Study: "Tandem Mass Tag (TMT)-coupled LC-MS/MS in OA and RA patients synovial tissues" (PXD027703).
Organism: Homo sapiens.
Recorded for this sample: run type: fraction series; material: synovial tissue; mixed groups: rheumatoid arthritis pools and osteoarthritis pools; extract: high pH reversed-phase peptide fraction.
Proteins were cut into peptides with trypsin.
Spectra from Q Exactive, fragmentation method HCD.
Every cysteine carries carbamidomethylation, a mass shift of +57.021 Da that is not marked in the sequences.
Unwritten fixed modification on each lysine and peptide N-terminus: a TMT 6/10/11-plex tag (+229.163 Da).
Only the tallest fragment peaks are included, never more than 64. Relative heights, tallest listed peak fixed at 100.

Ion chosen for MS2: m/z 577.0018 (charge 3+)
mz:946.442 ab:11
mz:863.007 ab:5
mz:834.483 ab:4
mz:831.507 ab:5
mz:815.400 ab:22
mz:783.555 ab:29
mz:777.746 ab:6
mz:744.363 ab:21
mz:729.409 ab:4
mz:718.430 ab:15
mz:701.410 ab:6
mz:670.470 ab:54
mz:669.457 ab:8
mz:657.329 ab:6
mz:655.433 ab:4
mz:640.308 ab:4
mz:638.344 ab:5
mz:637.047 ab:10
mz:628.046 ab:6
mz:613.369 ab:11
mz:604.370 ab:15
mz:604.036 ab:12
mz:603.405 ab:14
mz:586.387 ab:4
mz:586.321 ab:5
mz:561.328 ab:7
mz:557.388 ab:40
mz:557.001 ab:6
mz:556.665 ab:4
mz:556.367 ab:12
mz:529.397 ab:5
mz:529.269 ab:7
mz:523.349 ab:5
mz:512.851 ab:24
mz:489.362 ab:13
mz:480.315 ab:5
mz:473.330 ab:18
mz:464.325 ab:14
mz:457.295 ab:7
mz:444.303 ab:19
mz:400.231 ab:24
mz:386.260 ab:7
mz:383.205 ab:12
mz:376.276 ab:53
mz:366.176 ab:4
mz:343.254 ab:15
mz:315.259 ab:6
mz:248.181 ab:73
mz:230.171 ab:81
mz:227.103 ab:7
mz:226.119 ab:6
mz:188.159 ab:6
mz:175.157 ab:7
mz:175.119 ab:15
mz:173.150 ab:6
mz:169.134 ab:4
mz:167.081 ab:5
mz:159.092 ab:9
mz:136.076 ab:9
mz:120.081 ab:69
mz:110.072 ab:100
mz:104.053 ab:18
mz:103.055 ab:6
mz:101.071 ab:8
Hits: {"ITLLLMASQEPQR": 0.99}
Mods: only the fixed ones | Elemental formula: C73[13C]4H134N19[15N]O22S | Calculated monoisotopic mass: 1727.9807 Da | Matched intensity: 39% | Species: Homo sapiens | Precursor neutral mass: 1727.984 Da
Matched peaks:
101.071 imm. Q
104.053 imm. M
175.119 y1
230.171 cleaved tag
315.259 a1
343.254 b1
383.205 y3-NH3
400.231 y3
444.303 b2
529.269 y4
529.397 a3
557.388 b3
640.308 y5-NH3
657.329 y5
670.470 b4
744.363 y6
783.555 b5
815.400 y7
946.442 y8